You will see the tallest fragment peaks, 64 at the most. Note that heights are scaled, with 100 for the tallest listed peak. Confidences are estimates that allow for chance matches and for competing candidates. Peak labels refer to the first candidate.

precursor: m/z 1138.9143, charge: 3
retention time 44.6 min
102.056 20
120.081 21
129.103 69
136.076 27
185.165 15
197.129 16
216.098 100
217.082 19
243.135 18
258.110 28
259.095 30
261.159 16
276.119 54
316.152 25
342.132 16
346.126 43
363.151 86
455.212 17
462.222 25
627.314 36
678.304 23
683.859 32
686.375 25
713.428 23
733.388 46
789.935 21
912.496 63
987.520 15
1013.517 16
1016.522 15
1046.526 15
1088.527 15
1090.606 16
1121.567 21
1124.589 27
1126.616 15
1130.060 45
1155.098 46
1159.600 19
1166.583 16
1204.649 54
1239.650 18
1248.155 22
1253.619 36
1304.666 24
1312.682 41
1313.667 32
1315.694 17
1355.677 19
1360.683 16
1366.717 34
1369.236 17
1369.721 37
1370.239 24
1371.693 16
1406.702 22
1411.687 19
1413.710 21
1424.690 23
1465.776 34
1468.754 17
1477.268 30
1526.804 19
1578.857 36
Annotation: {"276.119": "y2 +QE", "363.151": "y3 +S", "462.222": "y4 +V", "678.304": "y6 +SE", "912.496": "b8", "1124.589": "b10 +PD", "1253.619": "b11 +E", "627.314": "b11 2+", "1366.717": "b12 +I", "683.859": "b12 2+", "1465.776": "b13 +V", "733.388": "b13 2+", "1578.857": "b14 +I", "789.935": "b14 2+", "1090.606": "b20 2+", "1155.098": "b21 2+ +E", "1204.649": "b22 2+ +V", "1248.155": "b23 2+ +S", "1312.682": "b24 2+ +E", "1369.236": "b25 2+ +I", "1477.268": "b27 2+ +SE", "1526.804": "b28 2+ +V", "258.110": "y2-H2O", "259.095": "y2-NH3", "346.126": "y3-NH3", "1088.527": "y10-H2O", "1016.522": "y19-NH3 2+", "1239.650": "b23-NH3 2+", "1360.683": "b25-NH3 2+", "1468.754": "b27-NH3 2+", "216.098": "int SQ", "217.082": "int SE", "243.135": "int EI", "316.152": "int EVS", "342.132": "int PDE", "455.212": "int LPDE", "102.056": "E immonium"}
Peptide: IMRPDVSLPDEIVISSGEIKEVSEISEVSQE, 99%
PTMs: none
Theoretical neutral mass: 3413.7123 Da
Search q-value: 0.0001
Protein: Small ribosomal subunit protein uS3 (rps3, Q6LXE7)
Organism: Methanococcus maripaludis
Precursor neutral mass: 3413.721 Da

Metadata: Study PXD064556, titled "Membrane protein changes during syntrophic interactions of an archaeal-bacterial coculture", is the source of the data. Species in the dataset: Nitratidesulfovibrio vulgaris str. Hildenborough and Methanococcus maripaludis S2. Sample details: treatment: monoculture; material: whole cells; medium: CCMA medium, anaerobic, 37 °C; time: stationary phase. Peptides were produced with trypsin as the protease. The mass spectrometer used was Orbitrap Exploris 480, with HCD as the fragmentation method.